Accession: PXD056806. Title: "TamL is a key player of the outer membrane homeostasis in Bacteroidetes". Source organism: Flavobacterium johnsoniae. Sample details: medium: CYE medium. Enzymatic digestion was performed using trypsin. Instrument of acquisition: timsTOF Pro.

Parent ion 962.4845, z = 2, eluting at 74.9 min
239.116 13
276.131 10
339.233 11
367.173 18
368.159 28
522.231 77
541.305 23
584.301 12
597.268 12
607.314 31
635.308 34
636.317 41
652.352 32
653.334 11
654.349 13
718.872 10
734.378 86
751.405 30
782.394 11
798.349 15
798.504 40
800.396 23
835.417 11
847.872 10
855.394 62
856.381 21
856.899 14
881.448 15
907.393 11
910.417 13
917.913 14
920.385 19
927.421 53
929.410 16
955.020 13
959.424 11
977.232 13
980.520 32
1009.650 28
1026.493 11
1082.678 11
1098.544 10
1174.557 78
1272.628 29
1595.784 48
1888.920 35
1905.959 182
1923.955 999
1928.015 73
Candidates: {"QQAGPGLVFVEGGTFTMGK": 0.60}
Peaks accounted for: 239.116 = b2-18, 367.173 = b4-18, 368.159 = b4-17, 522.231 = b6-17, 635.308 = b7-17, 652.352 = b7, 734.378 = b8-17, 751.405 = b8, 881.448 = b9-17, 927.421 = y9, 980.520 = b10-17, 1026.493 = y10, 1272.628 = y12, 1923.955 = prec